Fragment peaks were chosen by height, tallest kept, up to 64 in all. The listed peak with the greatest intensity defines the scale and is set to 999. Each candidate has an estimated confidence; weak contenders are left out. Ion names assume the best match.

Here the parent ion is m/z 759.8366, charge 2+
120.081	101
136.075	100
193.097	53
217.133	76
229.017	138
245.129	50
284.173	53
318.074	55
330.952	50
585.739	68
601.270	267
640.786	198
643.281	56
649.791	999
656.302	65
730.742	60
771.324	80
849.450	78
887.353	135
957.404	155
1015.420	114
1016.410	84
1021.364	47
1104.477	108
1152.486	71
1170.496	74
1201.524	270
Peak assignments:
284.173: y2 +HK
656.302: y5 +EDQ
771.324: y6 +D
957.404: y7 +W
1104.477: y8 +F
1201.524: y9 +P
601.270: y9++
649.791: y10++ +P
640.786: y10-H2O++
193.097: a2
217.133: int. PF-CO
245.129: int. PF
120.081: immonium F
136.075: immonium Y
Best candidate: GYPPFWDEDQHK
Estimated confidence: near certain, 99%
Alternatives: none found
Molecular formula: C71H91N17O21; Monoisotopic mass: 1517.6575 Da; Intensity explained: 71%; Bonds covered: 7 of 11; Precursor neutral mass: 1517.659 Da; Termini: one end was not made by the enzyme

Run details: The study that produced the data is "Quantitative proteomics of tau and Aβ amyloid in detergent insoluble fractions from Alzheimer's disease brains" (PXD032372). The material is from Homo sapiens. Conditions of this sample: material: frontal cortex; clinical group: Alzheimer's disease. Digest: trypsin. MS2 spectra: HCD, acquired on Orbitrap Eclipse.